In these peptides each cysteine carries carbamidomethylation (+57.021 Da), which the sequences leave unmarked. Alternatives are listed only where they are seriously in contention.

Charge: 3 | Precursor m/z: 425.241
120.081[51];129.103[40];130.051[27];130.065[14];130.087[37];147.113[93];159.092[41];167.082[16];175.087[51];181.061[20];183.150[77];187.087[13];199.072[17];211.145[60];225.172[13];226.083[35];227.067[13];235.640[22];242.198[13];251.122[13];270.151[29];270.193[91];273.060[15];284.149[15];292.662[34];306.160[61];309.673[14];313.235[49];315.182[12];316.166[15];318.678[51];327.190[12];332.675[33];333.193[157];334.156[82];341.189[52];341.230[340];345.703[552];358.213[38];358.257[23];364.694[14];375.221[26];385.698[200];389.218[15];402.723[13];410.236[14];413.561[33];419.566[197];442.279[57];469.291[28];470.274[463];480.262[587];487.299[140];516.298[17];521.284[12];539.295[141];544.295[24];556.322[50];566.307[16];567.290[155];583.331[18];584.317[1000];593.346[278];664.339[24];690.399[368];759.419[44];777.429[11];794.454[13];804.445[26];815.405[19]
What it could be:
  RLAQ[Deamidated]NPLFWK	confident, 99%
Theoretical neutral mass: 1272.6979 Da
Species: Homo sapiens
Residues the ladder does not order: R1-L2
Peak assignments: 120.081 is imm F, 129.103 is y1-H2O, 130.087 is y1-NH3, 147.113 is y1, 159.092 is imm W, 183.150 is internal PL-CO, 211.145 is internal PL, 235.640 is b4++, 242.198 is a2, 270.193 is b2, 284.149 is b5-NH3++, 292.662 is b5++, 306.160 is internal FW-CO, 313.235 is a3, 315.182 is y2-H2O, 316.166 is y2-NH3, 332.675 is b6-NH3++, 333.193 is y2, 334.156 is internal FW, 341.189 is b6++, 341.230 is b3, 345.703 is y5++, 358.213 is internal PLF, 389.218 is b7-NH3++, 402.723 is y6++, 419.566 is precursor-NH3+++, 442.279 is a4, 470.274 is b4, 480.262 is y3, 544.295 is internal PLFW, 556.322 is a5, 566.307 is b5-H2O, 567.290 is b5-NH3, 584.317 is b5, 593.346 is y4, 664.339 is b6-NH3, 690.399 is y5, 777.429 is b7-NH3, 794.454 is b7, 804.445 is y6

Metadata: The sample under study is from Homo sapiens. Proteolysis: trypsin. For these spectra the fragmentation method was HCD.